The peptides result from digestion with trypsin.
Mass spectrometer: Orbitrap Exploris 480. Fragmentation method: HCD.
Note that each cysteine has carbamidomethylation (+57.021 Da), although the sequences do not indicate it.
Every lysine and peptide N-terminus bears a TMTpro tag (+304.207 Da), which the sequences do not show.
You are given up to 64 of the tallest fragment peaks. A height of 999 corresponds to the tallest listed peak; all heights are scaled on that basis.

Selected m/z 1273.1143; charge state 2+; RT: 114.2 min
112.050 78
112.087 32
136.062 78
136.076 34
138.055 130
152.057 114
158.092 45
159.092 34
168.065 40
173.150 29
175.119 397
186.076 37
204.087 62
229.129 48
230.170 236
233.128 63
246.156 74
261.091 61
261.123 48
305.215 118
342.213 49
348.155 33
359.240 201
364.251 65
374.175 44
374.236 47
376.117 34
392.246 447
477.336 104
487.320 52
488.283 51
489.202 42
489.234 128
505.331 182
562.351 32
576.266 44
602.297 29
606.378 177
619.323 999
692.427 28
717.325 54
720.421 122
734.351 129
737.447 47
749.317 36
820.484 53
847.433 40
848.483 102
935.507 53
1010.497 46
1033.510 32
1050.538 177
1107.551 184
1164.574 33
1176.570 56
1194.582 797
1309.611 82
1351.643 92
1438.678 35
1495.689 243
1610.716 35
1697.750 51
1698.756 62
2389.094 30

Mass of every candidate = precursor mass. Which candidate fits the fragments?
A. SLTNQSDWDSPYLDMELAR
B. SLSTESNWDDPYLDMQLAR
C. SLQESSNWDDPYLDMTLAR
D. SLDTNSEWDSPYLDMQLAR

SLTNQSDWDSPYLDMELAR, candidate A. In terms of matched b and y ions, the counts are 23 for A, 5 for B, 10 for C and 5 for D.

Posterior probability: 99%
Peak identities:
* 112.087 = imm R-NH3
* 136.076 = imm Y
* 158.092 = y1-NH3
* 159.092 = imm W
* 175.119 = y1
* 229.129 = y2-NH3
* 233.128 = PY-CO internal
* 246.156 = y2
* 261.091 = ME internal
* 261.123 = PY internal
* 305.215 = intact tag
* 342.213 = y3-NH3
* 348.155 = SPY internal
* 359.240 = y3
* 364.251 = a1
* 374.175 = MEL internal
* 376.117 = DME internal
* 392.246 = b1
* 477.336 = a2
* 487.320 = b2-H2O
* 488.283 = y4
* 489.202 = LDME internal
* 489.234 = PYLD internal
* 505.331 = b2
* 602.297 = y5-NH3
* 606.378 = b3
* 619.323 = y5
* 692.427 = a4
* 717.325 = y6-NH3
* 720.421 = b4
* 734.351 = y6
* 749.317 = PYLDME internal
* 820.484 = a5
* 847.433 = y7
* 848.483 = b5
* 935.507 = b6
* 1010.497 = y8
* 1033.510 = b7-NH3
* 1050.538 = b7
* 1107.551 = y9
* 1176.570 = y10-H2O
* 1194.582 = y10
* 1309.611 = y11
* 1351.643 = b9
* 1438.678 = b10
* 1495.689 = y12
* 1610.716 = y13
* 1697.750 = y14
* 1698.756 = y14 iso1